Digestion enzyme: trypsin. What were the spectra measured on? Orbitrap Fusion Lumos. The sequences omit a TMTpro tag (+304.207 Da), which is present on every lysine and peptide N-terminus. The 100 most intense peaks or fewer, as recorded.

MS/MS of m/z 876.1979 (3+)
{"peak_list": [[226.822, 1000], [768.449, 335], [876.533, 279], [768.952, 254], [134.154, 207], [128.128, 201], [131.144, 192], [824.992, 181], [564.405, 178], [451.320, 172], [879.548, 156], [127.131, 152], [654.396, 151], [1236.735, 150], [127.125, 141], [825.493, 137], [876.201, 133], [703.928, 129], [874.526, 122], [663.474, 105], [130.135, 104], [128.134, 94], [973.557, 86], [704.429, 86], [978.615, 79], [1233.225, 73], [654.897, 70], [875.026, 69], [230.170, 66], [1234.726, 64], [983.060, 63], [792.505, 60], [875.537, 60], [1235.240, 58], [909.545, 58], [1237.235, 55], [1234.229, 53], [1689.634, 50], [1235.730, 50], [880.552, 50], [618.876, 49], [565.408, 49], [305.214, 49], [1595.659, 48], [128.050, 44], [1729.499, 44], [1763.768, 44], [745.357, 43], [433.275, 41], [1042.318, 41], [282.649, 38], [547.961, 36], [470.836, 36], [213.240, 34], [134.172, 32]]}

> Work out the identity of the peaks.
ion	m/z
y1	451.320
y2	564.405
y3	663.474
y5	879.548
y6	978.615
b1	433.275
b5	1236.735
b5++	618.876
b6++	654.396
b7++	703.928
b8++	768.449
b9++	824.992
b10++	874.526
b12-H2O++	973.557
precursor+++	876.201
whole tag	305.214
reporter ion	127.125
reporter ion	127.131
reporter ion	128.128
reporter ion	128.134
reporter ion	130.135
reporter ion	131.144
reporter ion	134.154
y2 isotope	565.408
b6++ isotope	654.897
b7++ isotope	704.429
b8++ isotope	768.952
b9++ isotope	825.493
b10++ isotope	875.026
precursor+++ isotope	876.533
y5 isotope	880.552

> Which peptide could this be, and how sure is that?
{"QIEKEAVEIVSEVLK": 0.99}

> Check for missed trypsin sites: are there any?
1, after K4.

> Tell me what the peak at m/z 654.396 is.
The signal at m/z 654.396 corresponds to b6++, namely the first 6 residues (QIEKEA), charge 2+.

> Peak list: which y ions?
y1, y2, y3, y5 and y6.